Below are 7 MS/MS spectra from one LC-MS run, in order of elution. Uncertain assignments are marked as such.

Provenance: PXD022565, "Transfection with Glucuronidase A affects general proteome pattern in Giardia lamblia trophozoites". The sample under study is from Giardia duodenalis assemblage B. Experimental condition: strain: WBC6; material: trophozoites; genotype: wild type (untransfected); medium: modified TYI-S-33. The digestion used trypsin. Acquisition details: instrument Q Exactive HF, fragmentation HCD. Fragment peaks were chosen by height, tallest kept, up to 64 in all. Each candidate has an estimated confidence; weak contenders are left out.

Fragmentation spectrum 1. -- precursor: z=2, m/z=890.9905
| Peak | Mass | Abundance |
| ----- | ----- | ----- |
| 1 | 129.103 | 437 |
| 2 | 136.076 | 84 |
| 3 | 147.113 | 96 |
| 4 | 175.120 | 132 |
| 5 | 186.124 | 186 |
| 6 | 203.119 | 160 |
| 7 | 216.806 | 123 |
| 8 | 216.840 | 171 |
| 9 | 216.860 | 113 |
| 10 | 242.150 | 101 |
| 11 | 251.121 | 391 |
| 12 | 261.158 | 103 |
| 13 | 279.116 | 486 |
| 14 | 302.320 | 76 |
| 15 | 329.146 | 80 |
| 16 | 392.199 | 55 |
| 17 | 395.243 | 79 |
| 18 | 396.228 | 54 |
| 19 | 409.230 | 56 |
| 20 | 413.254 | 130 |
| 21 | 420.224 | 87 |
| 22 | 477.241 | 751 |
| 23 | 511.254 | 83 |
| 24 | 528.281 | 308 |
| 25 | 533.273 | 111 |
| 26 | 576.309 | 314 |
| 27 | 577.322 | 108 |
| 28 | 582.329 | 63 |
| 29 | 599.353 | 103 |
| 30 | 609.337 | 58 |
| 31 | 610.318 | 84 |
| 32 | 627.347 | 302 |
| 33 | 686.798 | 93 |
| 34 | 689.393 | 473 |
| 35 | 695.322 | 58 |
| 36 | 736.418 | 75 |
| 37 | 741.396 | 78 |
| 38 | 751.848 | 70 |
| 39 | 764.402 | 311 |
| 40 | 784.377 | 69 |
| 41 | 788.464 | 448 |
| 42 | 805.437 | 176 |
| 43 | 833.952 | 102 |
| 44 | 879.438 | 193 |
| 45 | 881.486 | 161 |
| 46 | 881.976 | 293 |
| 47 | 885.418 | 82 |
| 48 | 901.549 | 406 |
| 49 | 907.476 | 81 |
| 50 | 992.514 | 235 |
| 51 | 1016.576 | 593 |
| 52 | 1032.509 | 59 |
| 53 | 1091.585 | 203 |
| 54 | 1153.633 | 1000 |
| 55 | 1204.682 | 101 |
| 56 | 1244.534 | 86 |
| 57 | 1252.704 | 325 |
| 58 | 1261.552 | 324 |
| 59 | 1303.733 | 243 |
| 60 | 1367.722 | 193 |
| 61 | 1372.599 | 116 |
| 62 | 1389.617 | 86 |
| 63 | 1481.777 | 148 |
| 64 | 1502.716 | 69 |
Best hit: LGKNDVHDIVLVGGSTR with an M+1 precursor [very high]
Modified residues: none
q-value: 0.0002
Fragment ions:
175.120 → y_1
186.124 → int. GK
329.146 → int. NDV
395.243 → b_4-18
396.228 → b_4-17
413.254 → b_4
420.224 → y_4
477.241 → y_5
511.254 → b_5-17
528.281 → b_5
576.309 → y_6
577.322 → y_11(2+)
599.353 → a_6
609.337 → b_6-18
610.318 → b_6-17
627.347 → b_6
689.393 → y_7
741.396 → y_14(2+)
764.402 → b_7
788.464 → y_8
805.437 → y_15(2+)
833.952 → y_16(2+)
879.438 → b_8
881.486 → precursor-18(2+)
881.976 → precursor-17(2+)
901.549 → y_9
992.514 → b_9
1016.576 → y_10
1091.585 → b_10
1153.633 → y_11
1204.682 → b_11
1252.704 → y_12
1303.733 → b_12
1367.722 → y_13
1481.777 → y_14

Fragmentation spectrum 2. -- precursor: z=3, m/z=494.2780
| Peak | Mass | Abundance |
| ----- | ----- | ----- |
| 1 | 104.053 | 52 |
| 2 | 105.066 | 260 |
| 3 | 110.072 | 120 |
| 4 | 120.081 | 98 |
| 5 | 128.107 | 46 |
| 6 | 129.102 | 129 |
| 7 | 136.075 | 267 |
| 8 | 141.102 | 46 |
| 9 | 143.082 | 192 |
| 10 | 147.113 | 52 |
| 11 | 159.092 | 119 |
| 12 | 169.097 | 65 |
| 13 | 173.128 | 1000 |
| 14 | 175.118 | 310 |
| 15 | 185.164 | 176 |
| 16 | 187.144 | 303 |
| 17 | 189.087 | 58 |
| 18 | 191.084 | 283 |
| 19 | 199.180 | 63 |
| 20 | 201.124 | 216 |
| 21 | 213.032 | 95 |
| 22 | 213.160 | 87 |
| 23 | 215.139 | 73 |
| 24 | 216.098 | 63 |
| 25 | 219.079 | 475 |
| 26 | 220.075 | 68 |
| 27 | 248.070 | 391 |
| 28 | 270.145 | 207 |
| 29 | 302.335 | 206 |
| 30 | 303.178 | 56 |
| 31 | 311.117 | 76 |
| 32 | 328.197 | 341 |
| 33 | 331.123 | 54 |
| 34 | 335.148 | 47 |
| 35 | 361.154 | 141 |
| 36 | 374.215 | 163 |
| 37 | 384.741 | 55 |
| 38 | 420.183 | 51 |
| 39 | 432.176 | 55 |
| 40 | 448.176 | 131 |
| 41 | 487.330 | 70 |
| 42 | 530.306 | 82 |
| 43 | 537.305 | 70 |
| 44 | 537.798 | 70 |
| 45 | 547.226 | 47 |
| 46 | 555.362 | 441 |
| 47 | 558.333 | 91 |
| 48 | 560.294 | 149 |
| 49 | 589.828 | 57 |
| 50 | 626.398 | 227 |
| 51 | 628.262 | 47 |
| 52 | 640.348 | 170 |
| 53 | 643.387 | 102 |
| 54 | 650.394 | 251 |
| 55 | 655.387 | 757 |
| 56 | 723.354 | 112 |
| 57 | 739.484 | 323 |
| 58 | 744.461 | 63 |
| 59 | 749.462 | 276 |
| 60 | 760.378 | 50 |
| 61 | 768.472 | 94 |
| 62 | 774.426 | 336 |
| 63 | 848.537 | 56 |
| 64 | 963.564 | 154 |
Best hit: TVTSQDVVYALKR with an M+1 precursor [very high]
Modified residues: none
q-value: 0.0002
Protein: Histone H4 (QR46_4848, A0A132NMD7)
Fragment ions:
136.075 → immonium Y
173.128 → a_2
175.118 → y_1
201.124 → b_2
331.123 → int. SQD
487.330 → y_4
537.305 → y_9-18(2+)
537.798 → y_9-17(2+)
589.828 → y_10(2+)
640.348 → y_11(2+)
650.394 → y_5
749.462 → y_6
848.537 → y_7
963.564 → y_8

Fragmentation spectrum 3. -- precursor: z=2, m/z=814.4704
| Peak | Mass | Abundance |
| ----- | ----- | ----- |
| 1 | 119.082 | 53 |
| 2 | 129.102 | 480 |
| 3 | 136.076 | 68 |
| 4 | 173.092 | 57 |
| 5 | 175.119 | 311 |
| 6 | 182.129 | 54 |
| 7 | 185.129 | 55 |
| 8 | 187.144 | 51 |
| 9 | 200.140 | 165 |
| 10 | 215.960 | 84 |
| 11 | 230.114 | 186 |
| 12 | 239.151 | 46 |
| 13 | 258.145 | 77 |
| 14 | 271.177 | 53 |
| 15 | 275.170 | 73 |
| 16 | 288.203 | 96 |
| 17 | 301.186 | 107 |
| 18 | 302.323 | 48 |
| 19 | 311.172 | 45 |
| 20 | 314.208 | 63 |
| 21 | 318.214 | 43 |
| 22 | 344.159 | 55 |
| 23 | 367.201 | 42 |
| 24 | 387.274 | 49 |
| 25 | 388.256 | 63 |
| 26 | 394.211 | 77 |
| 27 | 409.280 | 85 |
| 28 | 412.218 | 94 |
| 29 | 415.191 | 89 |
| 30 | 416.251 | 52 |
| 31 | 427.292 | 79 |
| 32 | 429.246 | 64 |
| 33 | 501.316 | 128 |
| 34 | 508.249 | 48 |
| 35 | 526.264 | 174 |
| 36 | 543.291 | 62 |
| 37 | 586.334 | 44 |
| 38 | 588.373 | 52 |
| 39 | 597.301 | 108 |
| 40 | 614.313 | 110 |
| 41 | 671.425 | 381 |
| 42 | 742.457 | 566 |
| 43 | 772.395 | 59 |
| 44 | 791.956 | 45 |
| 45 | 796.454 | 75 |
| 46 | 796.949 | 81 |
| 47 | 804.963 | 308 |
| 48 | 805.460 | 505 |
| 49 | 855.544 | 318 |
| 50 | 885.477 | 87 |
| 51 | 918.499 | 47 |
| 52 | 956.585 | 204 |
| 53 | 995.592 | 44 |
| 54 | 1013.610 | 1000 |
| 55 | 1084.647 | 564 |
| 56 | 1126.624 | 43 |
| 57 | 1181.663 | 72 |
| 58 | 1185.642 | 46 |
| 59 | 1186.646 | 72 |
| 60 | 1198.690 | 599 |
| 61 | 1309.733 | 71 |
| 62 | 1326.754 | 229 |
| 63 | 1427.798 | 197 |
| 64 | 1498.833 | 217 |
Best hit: KATQNAGTIAGLNVLR with an M+1 precursor [very high]
Modified residues: none
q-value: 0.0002
Protein: Cytosolic HSP70 (QR46_4664, A0A132NNL3)
Fragment ions:
173.092 → int. AT
175.119 → y_1
182.129 → b_2-18
185.129 → int. IA
200.140 → b_2
230.114 → int. TQ
271.177 → y_2-17
288.203 → y_2
301.186 → b_3
344.159 → int. TQN
387.274 → y_3
412.218 → b_4-17
415.191 → int. ATQN
429.246 → b_4
501.316 → y_4
526.264 → b_5-17
543.291 → b_5
597.301 → b_6-17
671.425 → y_6
742.457 → y_7
772.395 → b_8
804.963 → precursor-18(2+)
805.460 → precursor-17(2+)
855.544 → y_8
885.477 → b_9
956.585 → y_9
995.592 → y_10-18
1013.610 → y_10
1084.647 → y_11
1126.624 → b_12
1181.663 → y_12-17
1198.690 → y_12
1309.733 → y_13-17
1326.754 → y_13
1427.798 → y_14
1498.833 → y_15

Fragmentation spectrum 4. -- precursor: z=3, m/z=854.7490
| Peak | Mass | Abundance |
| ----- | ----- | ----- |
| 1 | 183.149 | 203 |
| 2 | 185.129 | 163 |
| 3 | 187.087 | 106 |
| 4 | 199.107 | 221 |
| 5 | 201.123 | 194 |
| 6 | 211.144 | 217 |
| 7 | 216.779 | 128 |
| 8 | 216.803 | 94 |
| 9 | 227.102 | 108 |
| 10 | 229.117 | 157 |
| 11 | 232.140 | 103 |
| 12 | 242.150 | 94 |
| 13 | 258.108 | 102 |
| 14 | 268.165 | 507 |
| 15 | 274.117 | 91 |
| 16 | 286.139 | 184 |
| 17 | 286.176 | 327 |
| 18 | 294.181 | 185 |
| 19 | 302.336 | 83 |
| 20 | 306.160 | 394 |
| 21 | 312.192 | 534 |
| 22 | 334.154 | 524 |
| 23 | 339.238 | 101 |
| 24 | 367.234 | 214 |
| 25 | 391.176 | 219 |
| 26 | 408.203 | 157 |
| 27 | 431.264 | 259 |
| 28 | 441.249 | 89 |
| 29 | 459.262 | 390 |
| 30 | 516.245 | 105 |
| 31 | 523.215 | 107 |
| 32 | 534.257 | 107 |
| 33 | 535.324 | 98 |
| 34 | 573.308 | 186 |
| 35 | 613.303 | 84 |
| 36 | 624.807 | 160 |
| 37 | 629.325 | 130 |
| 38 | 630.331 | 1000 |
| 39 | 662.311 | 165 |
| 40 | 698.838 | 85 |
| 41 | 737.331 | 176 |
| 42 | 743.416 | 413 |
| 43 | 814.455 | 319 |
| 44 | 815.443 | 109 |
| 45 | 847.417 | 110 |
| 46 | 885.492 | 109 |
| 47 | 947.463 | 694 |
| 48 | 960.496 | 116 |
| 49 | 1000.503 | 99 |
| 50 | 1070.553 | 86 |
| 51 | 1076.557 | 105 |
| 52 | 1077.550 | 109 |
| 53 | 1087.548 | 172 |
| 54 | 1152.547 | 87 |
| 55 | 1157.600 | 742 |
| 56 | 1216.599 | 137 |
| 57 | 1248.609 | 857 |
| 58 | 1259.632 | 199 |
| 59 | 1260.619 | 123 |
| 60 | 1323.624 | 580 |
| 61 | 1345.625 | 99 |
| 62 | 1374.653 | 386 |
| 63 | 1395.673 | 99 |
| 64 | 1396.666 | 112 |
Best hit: DLGFTIEALQQ[+0.9840]EESDAALGNGGLGR [low]; or DLGFTIEALQ[+0.9840]QEESDAALGNGGLGR [very low]; or DLGFTIEALQQEESDAALGNGGLGR with an M+1 precursor [very low]
The 1 Da shift has two readings: isotope or deamidation.
Protein: Alpha-1,4 glucan phosphorylase (QR46_4370, A0A132NNJ3)
Fragment ions (best match):
201.123 → a_2
229.117 → b_2
232.140 → y_2
242.150 → int. ALG
258.108 → int. DAA
286.139 → b_3
459.262 → y_5
516.245 → b_5-18
534.257 → b_5
573.308 → y_6
613.303 → y_7-17
629.325 → b_6-18
630.331 → y_7
743.416 → y_8
814.455 → y_9
847.417 → b_8
885.492 → y_10
960.496 → b_9
1000.503 → y_11
1070.553 → b_10-18
1087.548 → y_12
1216.599 → y_13
1345.625 → y_14

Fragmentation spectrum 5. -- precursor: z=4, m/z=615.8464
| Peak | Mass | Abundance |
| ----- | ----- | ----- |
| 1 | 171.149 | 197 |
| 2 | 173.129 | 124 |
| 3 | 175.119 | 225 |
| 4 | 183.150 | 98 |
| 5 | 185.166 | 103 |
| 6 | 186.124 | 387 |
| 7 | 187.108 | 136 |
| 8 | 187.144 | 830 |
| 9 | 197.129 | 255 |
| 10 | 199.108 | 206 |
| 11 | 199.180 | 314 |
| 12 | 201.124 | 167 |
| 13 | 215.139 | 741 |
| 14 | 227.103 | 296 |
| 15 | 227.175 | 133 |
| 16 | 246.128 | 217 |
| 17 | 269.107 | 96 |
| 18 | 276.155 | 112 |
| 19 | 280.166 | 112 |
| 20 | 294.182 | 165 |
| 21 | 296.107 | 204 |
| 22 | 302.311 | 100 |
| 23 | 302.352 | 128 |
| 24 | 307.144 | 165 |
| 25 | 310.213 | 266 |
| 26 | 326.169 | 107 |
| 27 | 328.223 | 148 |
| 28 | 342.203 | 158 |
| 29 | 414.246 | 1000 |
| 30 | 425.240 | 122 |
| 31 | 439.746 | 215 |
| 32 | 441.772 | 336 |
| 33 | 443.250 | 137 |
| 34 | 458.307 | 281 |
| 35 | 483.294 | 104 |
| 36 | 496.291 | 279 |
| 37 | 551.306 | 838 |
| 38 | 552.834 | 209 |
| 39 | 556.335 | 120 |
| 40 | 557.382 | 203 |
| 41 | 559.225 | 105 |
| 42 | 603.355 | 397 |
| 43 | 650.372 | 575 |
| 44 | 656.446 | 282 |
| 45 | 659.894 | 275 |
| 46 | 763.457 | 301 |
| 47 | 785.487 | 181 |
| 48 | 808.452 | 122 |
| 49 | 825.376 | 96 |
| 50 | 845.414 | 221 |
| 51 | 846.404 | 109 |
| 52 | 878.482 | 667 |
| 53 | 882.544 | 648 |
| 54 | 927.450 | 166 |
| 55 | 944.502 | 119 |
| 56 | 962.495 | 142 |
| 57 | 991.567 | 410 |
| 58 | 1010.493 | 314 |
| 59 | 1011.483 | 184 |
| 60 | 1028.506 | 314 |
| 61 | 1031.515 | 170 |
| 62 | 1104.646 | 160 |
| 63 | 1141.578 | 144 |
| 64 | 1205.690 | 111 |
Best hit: GKPTVSNDGATIITLLDIVHPAAR with an M+1 precursor [very high]
Modified residues: none
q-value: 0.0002
Protein: T-complex protein 1 subunit eta (QR46_4225, A0A132NPW7)
Fragment ions:
173.129 → int. TV-28
175.119 → y_1
186.124 → b_2
187.108 → int. VS
187.144 → int. TI-28
197.129 → int. TI-18
199.108 → int. PT
199.180 → int. II-28
201.124 → int. TV
215.139 → int. TI
227.175 → int. II
276.155 → y_5(2+)
310.213 → int. TII-18
328.223 → int. TII
342.203 → int. LLD
414.246 → y_4
439.746 → y_8(2+)
443.250 → int. TLLD
483.294 → b_5
496.291 → y_9(2+)
551.306 → y_5
552.834 → y_10(2+)
603.355 → y_11(2+)
650.372 → y_6
659.894 → y_12(2+)
763.457 → y_7
878.482 → y_8
927.450 → b_10
991.567 → y_9
1010.493 → b_11-18
1011.483 → b_11-17
1028.506 → b_11
1104.646 → y_10
1141.578 → b_12
1205.690 → y_11

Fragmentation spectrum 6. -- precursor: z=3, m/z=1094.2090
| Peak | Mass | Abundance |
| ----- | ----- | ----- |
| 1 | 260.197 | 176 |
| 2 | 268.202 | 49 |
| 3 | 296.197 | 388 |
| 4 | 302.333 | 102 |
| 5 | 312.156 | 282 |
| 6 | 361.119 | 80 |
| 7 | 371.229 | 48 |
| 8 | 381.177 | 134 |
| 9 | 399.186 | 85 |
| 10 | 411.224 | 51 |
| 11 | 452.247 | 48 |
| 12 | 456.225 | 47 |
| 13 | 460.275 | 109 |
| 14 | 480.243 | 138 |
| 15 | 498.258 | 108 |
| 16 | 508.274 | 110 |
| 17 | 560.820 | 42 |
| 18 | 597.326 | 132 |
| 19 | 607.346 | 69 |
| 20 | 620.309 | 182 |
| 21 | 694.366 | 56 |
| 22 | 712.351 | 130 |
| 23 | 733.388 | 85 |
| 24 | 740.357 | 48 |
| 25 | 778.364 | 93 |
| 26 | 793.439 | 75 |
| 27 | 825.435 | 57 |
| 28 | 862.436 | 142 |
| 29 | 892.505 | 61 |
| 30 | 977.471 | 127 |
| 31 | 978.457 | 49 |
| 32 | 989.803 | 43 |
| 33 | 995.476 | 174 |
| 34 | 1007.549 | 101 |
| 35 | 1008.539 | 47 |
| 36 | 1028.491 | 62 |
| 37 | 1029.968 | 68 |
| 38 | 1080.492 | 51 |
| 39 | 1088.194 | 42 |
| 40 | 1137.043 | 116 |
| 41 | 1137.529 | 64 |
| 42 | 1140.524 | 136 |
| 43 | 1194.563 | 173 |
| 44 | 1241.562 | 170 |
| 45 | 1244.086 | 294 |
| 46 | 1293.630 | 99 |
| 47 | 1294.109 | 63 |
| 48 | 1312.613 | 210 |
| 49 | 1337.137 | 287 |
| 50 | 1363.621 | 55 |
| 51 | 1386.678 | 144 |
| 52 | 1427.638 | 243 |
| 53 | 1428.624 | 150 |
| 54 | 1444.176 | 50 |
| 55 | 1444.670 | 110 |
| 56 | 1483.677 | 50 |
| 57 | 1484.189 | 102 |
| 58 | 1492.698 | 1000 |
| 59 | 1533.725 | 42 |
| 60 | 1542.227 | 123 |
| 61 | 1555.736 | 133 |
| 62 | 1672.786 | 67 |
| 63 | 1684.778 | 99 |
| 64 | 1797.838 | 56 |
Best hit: VPVPDVSVVDLTC[+57.0215]TLEKDATYDEIC[+57.0215]AEIK with an M+1 precursor [very high]
Modified residues: carbamidomethylation on C13 and carbamidomethylation on C25
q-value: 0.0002
Protein: Glyceraldehyde-3-phosphate dehydrogenase (QR46_3453, A0A132NR14)
Fragment ions:
260.197 → y_2
268.202 → a_3
296.197 → b_3
312.156 → int. VPD
361.119 → int. C[+57.0215]AE
371.229 → y_3-18
399.186 → int. PDVS
411.224 → int. VPDV
460.275 → y_4
498.258 → int. PDVSV
508.274 → b_5
597.326 → int. PDVSVV
607.346 → b_6
620.309 → y_5
694.366 → b_7
733.388 → y_6
778.364 → y_13(2+)
793.439 → b_8
862.436 → y_7
892.505 → b_9
977.471 → y_8
995.476 → y_26(3+)
1007.549 → b_10
1029.968 → y_17(2+)
1080.492 → y_18(2+)
1088.194 → precursor-17(3+)
1137.043 → y_19(2+)
1140.524 → y_9
1194.563 → y_20(2+)
1241.562 → y_10
1244.086 → y_21(2+)
1293.630 → y_22(2+)
1312.613 → y_11
1337.137 → y_23(2+)
1386.678 → y_24(2+)
1427.638 → y_12
1444.176 → y_25(2+)
1444.670 → y_25(2+) isotope
1483.677 → y_26-18(2+)
1484.189 → y_26-17(2+)
1492.698 → y_26(2+)
1533.725 → y_27-17(2+)
1542.227 → y_27(2+)
1555.736 → y_13
1684.778 → y_14
1797.838 → y_15

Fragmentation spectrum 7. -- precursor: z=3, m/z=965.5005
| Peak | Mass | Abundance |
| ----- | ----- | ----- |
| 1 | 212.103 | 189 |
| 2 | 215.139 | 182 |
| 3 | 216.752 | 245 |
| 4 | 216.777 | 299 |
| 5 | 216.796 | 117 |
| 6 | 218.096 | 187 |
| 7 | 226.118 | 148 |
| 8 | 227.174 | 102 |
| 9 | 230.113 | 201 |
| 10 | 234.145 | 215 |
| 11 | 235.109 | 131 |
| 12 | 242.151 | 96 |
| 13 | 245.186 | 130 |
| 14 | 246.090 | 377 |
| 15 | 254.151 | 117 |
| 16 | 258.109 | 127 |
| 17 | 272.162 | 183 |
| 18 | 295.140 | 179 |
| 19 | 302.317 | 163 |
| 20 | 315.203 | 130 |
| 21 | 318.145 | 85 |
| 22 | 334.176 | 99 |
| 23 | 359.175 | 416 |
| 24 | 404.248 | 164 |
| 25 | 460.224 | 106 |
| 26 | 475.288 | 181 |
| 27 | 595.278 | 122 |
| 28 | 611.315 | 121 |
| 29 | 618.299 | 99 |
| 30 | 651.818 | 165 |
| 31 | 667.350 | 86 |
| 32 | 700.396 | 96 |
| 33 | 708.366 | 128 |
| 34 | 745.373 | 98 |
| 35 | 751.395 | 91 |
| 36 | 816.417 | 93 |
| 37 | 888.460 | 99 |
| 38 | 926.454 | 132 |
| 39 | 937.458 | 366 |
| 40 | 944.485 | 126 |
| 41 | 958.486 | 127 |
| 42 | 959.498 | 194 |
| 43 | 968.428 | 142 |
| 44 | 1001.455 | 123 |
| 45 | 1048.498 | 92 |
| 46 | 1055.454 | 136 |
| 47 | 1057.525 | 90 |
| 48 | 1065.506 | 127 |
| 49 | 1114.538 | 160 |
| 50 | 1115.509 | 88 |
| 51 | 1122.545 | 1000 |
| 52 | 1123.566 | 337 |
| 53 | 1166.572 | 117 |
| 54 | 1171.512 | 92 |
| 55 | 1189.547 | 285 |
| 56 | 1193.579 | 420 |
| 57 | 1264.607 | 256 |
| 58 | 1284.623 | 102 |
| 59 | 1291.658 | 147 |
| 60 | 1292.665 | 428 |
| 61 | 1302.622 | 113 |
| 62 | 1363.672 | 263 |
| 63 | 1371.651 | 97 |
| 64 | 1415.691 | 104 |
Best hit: NM[+15.9949]ITGTSQADVAILVVAAGQGEFEAGISK with an M+1 precursor [high]
Modified residues: oxidation on M2
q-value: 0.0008
Protein: Elongation factor 1-alpha (QR46_4633, A0A132NMZ1)
Fragment ions:
234.145 → y_2
242.151 → int. VAA
254.151 → int. ITG-18
258.109 → int. EAG
272.162 → int. ITG
404.248 → y_4
460.224 → y_9-18(2+)
475.288 → y_5
751.395 → y_7
937.458 → y_9
959.498 → precursor-17(3+)
1048.498 → y_10-17
1065.506 → y_10
1122.545 → y_11
1193.579 → y_12
1264.607 → y_13
1363.672 → y_14